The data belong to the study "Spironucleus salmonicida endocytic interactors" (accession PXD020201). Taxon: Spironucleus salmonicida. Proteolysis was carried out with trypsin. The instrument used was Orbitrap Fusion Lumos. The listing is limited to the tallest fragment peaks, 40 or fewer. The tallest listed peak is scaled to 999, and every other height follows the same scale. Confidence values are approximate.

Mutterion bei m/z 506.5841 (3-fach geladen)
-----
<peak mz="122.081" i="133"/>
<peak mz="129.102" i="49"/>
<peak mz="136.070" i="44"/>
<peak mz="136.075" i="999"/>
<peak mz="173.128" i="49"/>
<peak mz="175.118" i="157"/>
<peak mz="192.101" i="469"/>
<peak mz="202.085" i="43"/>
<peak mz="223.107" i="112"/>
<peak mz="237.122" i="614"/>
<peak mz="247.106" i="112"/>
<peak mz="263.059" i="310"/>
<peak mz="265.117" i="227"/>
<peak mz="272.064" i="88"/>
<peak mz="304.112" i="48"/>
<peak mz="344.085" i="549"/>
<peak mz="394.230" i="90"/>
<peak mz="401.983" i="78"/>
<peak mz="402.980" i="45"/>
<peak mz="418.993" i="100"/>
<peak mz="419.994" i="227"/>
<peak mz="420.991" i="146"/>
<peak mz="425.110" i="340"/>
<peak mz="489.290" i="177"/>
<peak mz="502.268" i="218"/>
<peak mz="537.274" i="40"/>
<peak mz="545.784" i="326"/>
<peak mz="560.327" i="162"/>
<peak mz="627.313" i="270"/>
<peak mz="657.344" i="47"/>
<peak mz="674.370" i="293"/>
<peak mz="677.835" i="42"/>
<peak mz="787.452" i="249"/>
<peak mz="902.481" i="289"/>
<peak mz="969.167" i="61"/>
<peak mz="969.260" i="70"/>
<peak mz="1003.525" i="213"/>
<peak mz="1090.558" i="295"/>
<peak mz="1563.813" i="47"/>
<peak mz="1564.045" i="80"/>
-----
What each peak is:
175.118  y1
489.290  y3
560.327  y4
674.370  y5
787.452  y6
394.230  y6++
902.481  y7
1003.525  y8
502.268  y8++
1090.558  y9
545.784  y9++
627.313  y10++
677.835  y11++
265.117  b2
657.344  y5-NH3
537.274  y9-NH3++
247.106  b2-H2O
237.122  a2
304.112  internal STD
136.075  immonium Y
Proposed peptide: YTYSTDLNAWKR, 99%
Mods: none
Error: -0.4 ppm
Explained intensity: 62%
Bonds covered: 10 of 11
Source protein: Elongation factor 1-gamma (SS50377_14411, V6LQ48)
Order not fixed by the main ion series: W10-K11